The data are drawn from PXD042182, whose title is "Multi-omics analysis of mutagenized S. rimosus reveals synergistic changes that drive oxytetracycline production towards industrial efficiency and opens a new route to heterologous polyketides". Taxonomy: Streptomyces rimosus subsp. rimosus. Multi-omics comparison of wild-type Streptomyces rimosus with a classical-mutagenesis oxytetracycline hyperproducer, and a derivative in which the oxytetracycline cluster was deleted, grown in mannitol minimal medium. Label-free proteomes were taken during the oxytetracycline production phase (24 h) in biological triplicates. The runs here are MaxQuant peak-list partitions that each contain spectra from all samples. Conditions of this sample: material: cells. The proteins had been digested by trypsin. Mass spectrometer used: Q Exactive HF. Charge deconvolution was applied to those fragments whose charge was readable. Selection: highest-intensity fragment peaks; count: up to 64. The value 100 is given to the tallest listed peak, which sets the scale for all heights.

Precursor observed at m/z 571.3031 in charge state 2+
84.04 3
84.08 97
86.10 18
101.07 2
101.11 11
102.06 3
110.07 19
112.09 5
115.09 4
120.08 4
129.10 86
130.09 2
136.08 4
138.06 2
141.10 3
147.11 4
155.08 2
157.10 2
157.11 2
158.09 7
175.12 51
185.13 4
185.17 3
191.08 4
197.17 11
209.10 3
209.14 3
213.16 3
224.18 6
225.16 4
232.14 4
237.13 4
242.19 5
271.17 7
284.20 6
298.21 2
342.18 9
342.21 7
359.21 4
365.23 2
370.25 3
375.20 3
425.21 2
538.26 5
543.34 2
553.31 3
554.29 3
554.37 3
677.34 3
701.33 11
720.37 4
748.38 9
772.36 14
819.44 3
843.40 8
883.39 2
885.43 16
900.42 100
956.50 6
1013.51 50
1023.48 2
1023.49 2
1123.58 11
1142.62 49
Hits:
  KLGAAYYAER: 0.99
PTMs: none | Chemical formula: C52H80N14O15 | Precursor mass error: -1.0 ppm | Bond coverage: 8 of 9 | Source protein: Antitoxin (SRIMR7_13220, A0ABY3YYJ5) | Organism: Streptomyces rimosus | Measured neutral mass: 1140.592 Da | Stretches of unproven order: A8-E9
Annotated peaks: 175.12 y1+, 375.20 y3+, 538.26 y4+, 701.33 y5+, 772.36 y6+, 843.40 y7+, 900.42 y8+, 1013.51 y9+, 242.19 b2+, 370.25 b4+, 157.11 y1-H2O+, 158.09 y1-NH3+, 883.39 y8-NH3+, 224.18 b2-H2O+, 225.16 b2-NH3+, 101.11 a1+, 84.04 immonium E-H2O, 84.08 immonium K-NH3, 86.10 immonium L/I, 102.06 immonium E, 112.09 immonium R-NH3, 136.08 immonium Y